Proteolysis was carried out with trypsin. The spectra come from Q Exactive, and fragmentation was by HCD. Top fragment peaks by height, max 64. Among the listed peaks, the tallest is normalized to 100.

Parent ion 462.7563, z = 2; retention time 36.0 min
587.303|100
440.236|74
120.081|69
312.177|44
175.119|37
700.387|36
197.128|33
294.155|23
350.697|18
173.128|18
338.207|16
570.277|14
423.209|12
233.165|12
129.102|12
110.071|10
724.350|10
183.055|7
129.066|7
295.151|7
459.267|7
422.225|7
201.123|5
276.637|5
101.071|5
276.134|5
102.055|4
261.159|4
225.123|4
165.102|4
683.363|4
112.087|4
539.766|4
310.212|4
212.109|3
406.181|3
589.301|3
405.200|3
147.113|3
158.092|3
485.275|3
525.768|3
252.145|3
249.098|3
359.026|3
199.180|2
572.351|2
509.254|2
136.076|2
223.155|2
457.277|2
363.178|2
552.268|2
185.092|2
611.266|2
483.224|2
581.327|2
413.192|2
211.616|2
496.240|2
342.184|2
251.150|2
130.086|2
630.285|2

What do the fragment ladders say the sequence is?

The precursor is at m/z 462.7563, its charge is 2+, and its neutral mass is 923.498 Da.

y fragments, read from the C-terminus, starting with one water and one proton (19.018):
y1 175.119: +156.101 = R
y2 312.177: +137.058 = H
y3 440.236: +128.059 = Q
y4 587.303: +147.067 = F
y5 700.387: +113.084 = L/I
Mass difference, last y ion to MH+: 224.12 = residues not identified by this step

b ladder, read from the N-terminal end, beginning with a proton (1.007):
b ion 225.123: +224.116 = residues not identified by this step
b ion 338.207: +113.084 = L/I
b ion 485.275: +147.068 = F
MH+ - H2O - last b ion: 421.22 = residues not identified by this step

What the steps support is [224.116]LFQHR; they leave the rest open. Any L could be I.

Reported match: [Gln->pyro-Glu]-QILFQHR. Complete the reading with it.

The gap of 224.116 is [Gln->pyro-Glu]-QI, calculated 224.116.
Total: 923.498 Da calculated, 923.498 Da from the precursor.

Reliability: 99%
Ions assigned: 175.119 (y1), 312.177 (y2), 440.236 (y3), 587.303 (y4), 294.155 (y4++), 700.387 (y5), 350.697 (y5++), 225.123 (b2), 338.207 (b3), 485.275 (b4), 158.092 (y1-NH3), 295.151 (y2-NH3), 422.225 (y3-H2O), 423.209 (y3-NH3), 570.277 (y4-NH3), 683.363 (y5-NH3), 342.184 (y5-NH3++), 197.128 (a2), 310.212 (a3), 457.277 (a4), 233.165 (int. LF-CO), 261.159 (int. LF), 276.134 (int. FQ), 413.192 (int. FQH), 101.071 (immonium Q), 110.071 (immonium H), 112.087 (immonium R-NH3), 120.081 (immonium F)